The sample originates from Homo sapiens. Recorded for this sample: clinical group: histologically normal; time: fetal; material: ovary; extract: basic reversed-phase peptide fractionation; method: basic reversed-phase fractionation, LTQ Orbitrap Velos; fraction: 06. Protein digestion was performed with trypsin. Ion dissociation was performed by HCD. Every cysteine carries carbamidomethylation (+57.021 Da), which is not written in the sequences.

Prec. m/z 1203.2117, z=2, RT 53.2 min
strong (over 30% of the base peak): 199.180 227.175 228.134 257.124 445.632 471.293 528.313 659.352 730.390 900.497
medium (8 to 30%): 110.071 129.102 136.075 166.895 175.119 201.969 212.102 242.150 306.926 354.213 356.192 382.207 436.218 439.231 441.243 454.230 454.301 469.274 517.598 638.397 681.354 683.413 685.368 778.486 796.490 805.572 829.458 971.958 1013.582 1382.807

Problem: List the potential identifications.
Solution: ILVQQTLNILQQLAVAMGPNIK, probability 99%

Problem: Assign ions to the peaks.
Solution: 730.390 y7; 528.313 y5; 227.175 b2; 199.180 a2; 659.352 y6; 228.134 int(VQ); 900.497 y9; 471.293 y4; 257.124 int(QQ); 829.458 y8; 129.102 y1-H2O; 242.150 int(LQ); 212.102 int(PN); 454.301 b4; 356.192 int(VQQ); 683.413 b6; 796.490 b7; 382.207 int(GPNI); 469.274 int(LVQQ); 778.486 b7-H2O; 1013.582 y10; 441.243 int(QQLA)

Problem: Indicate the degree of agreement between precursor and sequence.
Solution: The calculated m/z comes out at 1203.2011, for an error of +8.8 ppm.

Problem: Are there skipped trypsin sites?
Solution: It has none.

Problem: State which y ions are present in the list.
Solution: y4, y5, y6, y7, y8, y9 and y10.